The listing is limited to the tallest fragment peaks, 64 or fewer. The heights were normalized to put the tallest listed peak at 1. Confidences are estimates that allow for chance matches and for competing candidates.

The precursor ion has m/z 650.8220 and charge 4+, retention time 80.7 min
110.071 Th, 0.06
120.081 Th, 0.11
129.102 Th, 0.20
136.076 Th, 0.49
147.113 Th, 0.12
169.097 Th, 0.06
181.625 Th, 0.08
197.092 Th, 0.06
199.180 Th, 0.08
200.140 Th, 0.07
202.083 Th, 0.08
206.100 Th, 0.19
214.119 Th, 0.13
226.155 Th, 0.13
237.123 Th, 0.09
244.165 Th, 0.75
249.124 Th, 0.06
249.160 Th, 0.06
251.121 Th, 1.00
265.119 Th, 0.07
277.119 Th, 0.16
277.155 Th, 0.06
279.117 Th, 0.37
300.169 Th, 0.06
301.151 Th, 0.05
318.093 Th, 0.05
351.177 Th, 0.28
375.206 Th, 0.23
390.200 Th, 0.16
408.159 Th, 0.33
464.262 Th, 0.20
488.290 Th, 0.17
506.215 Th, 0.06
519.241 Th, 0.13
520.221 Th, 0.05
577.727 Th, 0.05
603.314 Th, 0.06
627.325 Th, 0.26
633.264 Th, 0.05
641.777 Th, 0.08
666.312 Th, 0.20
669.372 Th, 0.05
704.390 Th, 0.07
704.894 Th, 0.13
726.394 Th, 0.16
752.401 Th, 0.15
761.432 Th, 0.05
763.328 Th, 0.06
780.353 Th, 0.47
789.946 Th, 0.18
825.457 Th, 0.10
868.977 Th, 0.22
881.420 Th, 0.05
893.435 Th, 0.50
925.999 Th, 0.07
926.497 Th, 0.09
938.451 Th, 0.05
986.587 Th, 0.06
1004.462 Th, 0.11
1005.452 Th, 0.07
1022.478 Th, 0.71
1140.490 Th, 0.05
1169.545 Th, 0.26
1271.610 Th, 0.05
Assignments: 147.113: y(1) | 244.165: y(2) | 375.206: y(3) | 488.290: y(4) | 752.401: y(6) | 214.119: b(2) | 351.177: b(3) | 464.262: b(4) | 627.325: b(5) | 726.394: b(6) | 129.102: y(1)-H2O | 226.155: y(2)-H2O | 197.092: b(2)-NH3 | 1140.490: b(10)-NH3 | 301.151: internal VNS | 318.093: internal SDD | 110.071: immonium H | 136.076: immonium Y
Likeliest peptide: VNHIYVNSDDIKETGYTYIMPK
Assignment confidence: 0.90
Modified residues: none
Chemical formula: C117H178N28O37S
Calculated monoisotopic mass: 2599.2628 Da
Mass error: -1.5 ppm
Backbone bonds with an ion: 10 of 21
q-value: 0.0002
Residues whose order the peaks leave open: V1-N2, N7-Y16, T17-Y18
Probably mixed in: MFEINFENEK, 2+, precursor 650.80. Ions: 279.117: b(2) | 390.200: y(3) | 408.159: b(3) | 519.241: y(4) | 666.312: y(5) | 780.353: y(6) | 893.435: y(7) | 1022.478: y(8) | 1169.545: y(9)

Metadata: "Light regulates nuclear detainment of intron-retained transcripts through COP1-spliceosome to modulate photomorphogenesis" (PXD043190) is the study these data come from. The sample originates from Arabidopsis thaliana. Conditions of this sample: genotype: DCS3 overexpression (HA tag); treatment: immunoprecipitation bait DCS3 (HA tag). Protease used: trypsin. Spectra were recorded on Orbitrap Fusion using HCD fragmentation.